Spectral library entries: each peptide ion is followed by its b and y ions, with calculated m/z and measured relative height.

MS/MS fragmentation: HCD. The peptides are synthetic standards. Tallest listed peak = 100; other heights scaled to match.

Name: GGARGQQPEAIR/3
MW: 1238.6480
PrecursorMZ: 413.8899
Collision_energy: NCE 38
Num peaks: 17
115.050 14 b2
175.119 71 y1
186.087 9 b3
200.109 2 b5(2+)
264.138 14 b6(2+)
288.203 15 y2
293.171 15 y5(2+)
328.167 1 b7(2+)
342.188 27 b4
359.240 64 y3
399.210 17 b5
488.283 53 y4
527.268 51 b6
533.275 1 b11(2+)
563.310 2 y10(2+)
585.336 100 y5
655.327 19 b7

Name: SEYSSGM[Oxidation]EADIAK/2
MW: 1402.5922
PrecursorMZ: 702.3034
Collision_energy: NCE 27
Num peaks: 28
147.113 11 y1
217.082 98 b2
218.150 24 y2
331.234 11 y3
380.145 31 b3
397.192 2 y7(2+)
425.702 1 y8(2+)
446.261 13 y4
467.177 12 b4
469.218 10 y9(2+)
512.734 9 y10(2+)
517.298 11 y5
554.209 1 b5
594.266 75 y11(2+)
611.231 1 b6
646.341 14 y6
658.787 2 y12(2+)
758.266 2 b7
793.376 11 y7
850.398 51 y8
887.309 1 b8
937.430 78 y9
958.346 2 b9
1024.462 100 y10
1073.373 4 b10
1186.457 2 b11
1187.525 51 y11
1257.494 1 b12

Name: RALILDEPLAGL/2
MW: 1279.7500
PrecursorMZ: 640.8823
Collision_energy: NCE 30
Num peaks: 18
132.102 23 y1
189.123 32 y2
260.160 19 y3
341.230 2 b3
341.716 1 b6(2+)
406.237 18 b7(2+)
454.314 16 b4
454.764 35 b8(2+)
470.297 17 y5
511.306 7 b9(2+)
546.824 4 b10(2+)
567.398 17 b5
682.425 24 b6
811.467 100 b7
908.520 3 b8
1021.604 42 b9
1092.641 21 b10
1149.663 11 b11

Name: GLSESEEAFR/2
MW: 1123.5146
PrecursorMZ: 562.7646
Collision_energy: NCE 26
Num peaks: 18
171.113 50 b2
175.119 8 y1
258.145 20 b3
322.187 11 y2
369.674 3 y6(2+)
387.187 4 b4
393.224 16 y3
434.196 2 y7(2+)
474.219 3 b5
477.712 27 y8(2+)
522.267 23 y4
534.254 4 y9(2+)
603.262 1 b6
651.310 26 y5
738.342 100 y6
803.342 1 b8
867.384 30 y7
954.416 92 y8